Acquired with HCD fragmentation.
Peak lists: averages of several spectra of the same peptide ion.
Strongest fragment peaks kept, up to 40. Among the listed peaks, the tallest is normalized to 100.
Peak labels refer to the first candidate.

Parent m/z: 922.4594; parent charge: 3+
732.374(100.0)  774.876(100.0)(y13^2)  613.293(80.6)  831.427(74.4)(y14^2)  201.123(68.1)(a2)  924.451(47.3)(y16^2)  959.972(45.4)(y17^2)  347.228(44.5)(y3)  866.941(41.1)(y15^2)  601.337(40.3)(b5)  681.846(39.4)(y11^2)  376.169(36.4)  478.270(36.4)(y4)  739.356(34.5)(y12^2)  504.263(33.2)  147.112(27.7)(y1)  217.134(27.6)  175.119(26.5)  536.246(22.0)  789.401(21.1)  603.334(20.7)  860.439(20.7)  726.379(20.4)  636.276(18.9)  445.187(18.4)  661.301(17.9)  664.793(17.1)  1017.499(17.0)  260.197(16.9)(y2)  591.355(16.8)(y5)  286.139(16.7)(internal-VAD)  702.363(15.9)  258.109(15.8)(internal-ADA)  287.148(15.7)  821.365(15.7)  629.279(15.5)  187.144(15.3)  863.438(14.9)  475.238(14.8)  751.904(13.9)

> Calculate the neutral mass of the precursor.
2764.356 Da, found by subtracting 1.00728 from the m/z and multiplying the difference by 3.

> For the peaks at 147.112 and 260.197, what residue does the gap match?
Difference 113.085, in line with leucine or isoleucine (L/I) (residue mass 113.084).

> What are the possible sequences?
DIKPFM[Oxidation]VADALADFSRDEHLMSLK
Reliability: 98%

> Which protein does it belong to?
Enterobactin synthase component B (entB, P0ADI4), residues 168 to 191.